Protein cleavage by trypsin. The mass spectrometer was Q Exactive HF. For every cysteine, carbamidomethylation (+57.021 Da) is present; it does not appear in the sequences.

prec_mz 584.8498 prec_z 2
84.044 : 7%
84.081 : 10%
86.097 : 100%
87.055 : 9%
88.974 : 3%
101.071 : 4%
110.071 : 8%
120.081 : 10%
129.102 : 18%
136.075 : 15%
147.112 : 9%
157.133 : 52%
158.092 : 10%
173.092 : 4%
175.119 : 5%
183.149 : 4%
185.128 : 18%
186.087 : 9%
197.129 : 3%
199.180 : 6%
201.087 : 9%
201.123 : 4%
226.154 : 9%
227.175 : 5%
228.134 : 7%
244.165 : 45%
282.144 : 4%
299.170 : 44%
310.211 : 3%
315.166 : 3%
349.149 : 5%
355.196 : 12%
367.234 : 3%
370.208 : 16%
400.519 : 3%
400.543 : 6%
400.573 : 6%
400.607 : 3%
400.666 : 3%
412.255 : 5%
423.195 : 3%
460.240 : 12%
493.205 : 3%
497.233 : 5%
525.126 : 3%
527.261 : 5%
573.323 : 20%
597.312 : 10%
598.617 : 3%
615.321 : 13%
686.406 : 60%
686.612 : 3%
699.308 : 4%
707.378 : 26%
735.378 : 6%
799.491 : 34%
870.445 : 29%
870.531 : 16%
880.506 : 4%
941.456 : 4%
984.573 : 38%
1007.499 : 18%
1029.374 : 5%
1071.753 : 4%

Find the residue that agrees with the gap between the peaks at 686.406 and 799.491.
The match is leucine or isoleucine (L/I): gap 113.085, residue mass 113.084.

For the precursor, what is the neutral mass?
Using (m/z − 1.00728) × 2, the mass is 1167.685 Da.

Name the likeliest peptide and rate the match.
AINAIILSEPK - 0.99

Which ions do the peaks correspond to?
86.10: imm(L/I)
686.41: y6+
157.13: a2+
244.17: y2+
299.17: b3+
984.57: y9+
799.49: y7+
573.32: y5+
129.10: y1-H2O+
185.13: b2+
870.53: y8+
370.21: b4+
460.24: y4+
355.20: y3-H2O+
158.09: internal NA-CO
84.08: imm(K-NH3)
186.09: internal NA
147.11: y1+
87.06: imm(N)
226.15: y2-H2O+
228.13: internal IN
84.04: imm(E-H2O)
199.18: internal II-CO
227.18: internal II
412.26: internal INAI
201.12: internal LS
282.14: b3-NH3+

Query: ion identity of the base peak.
m/z: 86.097 | Ion: imm(L/I) | Description: the immonium ion of leucine or isoleucine

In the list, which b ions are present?
b2, b3 and b4.

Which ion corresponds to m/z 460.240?
The signal at m/z 460.240 is annotated y4+: the last 4 residues (SEPK), charge 1+.

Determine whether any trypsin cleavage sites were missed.
No site was missed.